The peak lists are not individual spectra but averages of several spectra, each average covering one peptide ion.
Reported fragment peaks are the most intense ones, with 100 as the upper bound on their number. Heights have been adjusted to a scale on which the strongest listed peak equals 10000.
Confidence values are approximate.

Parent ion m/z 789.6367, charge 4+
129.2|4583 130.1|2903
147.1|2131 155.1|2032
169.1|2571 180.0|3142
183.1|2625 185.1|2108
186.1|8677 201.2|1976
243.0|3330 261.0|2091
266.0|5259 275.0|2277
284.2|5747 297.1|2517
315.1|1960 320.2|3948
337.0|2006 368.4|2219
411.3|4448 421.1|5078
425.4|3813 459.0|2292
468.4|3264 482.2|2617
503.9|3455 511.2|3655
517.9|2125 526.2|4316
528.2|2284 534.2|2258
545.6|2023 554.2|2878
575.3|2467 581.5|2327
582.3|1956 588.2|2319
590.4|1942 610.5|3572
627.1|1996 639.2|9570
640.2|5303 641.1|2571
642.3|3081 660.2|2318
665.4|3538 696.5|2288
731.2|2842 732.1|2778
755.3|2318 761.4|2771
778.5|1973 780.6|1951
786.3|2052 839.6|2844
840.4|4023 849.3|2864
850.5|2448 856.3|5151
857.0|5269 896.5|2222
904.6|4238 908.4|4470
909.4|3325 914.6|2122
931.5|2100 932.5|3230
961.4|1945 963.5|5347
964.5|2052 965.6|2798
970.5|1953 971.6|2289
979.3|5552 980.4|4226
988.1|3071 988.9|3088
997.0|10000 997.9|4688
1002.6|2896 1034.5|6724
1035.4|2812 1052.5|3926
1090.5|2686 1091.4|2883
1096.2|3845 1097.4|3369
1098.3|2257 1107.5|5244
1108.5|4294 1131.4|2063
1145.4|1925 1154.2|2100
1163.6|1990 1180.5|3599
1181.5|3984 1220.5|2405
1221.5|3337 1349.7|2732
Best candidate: IM[Oxidation]IHQPLGGAQ[Deamidated]GQETDLEIQANEMLHHK [fairly high, 85%]; IM[Oxidation]IHQPLGGAQGQ[Deamidated]ETDLEIQANEMLHHK [very low, 10%]
Localization is not certain.
Chemical formula: C134H215N39O45S2 | Explained intensity: 42% | Order not shown by the fragments: I1-M2, I3-H4, P6-L7, G12-Q13, T15-L17, E18-I19
Annotation, taking the likeliest candidate: 147.1 [y1]; 243.0 [b2-H2O]; 261.0 [b2]; 284.2 [y2]; 320.2 [b5++]; 421.1 [y3]; 425.4 [b7++]; 482.2 [b9++]; 511.2 [b4]; 517.9 [b10++]; 534.2 [y4]; 639.2 [b5]; 640.2 [b5 M+1]; 665.4 [y5]; 840.4 [y14++]; 849.3 [b7]; 904.6 [y15++]; 908.4 [y7]; 909.4 [y7 M+1]; 961.4 [y8-H2O]; 963.5 [b9]; 964.5 [b9 M+1]; 979.3 [y8]; 980.4 [y8 M+1]; 997.0 [y17++]; 1034.5 [b10]; 1035.4 [b10 M+1]; 1090.5 [y9-NH3]; 1107.5 [y9]; 1108.5 [y9 M+1]; 1154.2 [y21++]; 1163.6 [b11]; 1181.5 [b22++]; 1220.5 [y10 or b12]; 1349.7 [y11]

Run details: Biological source: Zea mays. Fragmented by HCD. Low-resolution MS/MS; allow 0.5 m/z on fragment masses.